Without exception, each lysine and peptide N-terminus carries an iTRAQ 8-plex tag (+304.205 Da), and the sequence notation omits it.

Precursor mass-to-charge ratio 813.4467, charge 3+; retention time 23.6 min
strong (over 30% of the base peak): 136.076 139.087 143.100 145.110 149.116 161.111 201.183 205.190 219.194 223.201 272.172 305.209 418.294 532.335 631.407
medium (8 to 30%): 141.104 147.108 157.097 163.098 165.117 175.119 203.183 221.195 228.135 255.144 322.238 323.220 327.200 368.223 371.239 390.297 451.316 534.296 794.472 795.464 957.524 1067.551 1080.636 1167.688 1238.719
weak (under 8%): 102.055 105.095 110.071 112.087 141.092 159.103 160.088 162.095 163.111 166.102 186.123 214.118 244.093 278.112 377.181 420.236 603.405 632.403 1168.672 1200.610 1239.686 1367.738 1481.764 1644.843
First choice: INVYYNEASGGKYVPR (very high)
Error: -1.3 ppm
Bonds covered: 13 of 15
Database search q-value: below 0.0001
Fragment ions: Imm-E at 102.055, Imm-R-NH3 at 112.087, Imm-Y at 136.076, y1 at 175.119, y3++ at 186.123, y2-NH3 at 255.144, y2 at 272.172, tag ion at 305.209, y3 at 371.239, internal-NVY at 377.181, a1 at 390.297, b1 at 418.294, b2 at 532.335, y4 at 534.296, a3 at 603.405, b3 at 631.407, b4 at 794.472, b5 at 957.524, y7 at 1080.636, y8 at 1167.688, b7 at 1200.610, y9 at 1238.719, y10 at 1367.738, y12 at 1644.843

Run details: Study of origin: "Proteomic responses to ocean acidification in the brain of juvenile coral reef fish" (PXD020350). In terms of species, the sample is from Acanthochromis polyacanthus. Sample details: material: whole brain; time: juvenile, 5 weeks old; extract: protein, tryptic peptides, SCX fractionated; mixed channels: control and elevated CO2 (short-term, long-term, inter-generational) for sensitive and tolerant parental phenotypes. Protease used: trypsin. The mass spectrometer used for acquisition was Q Exactive HF.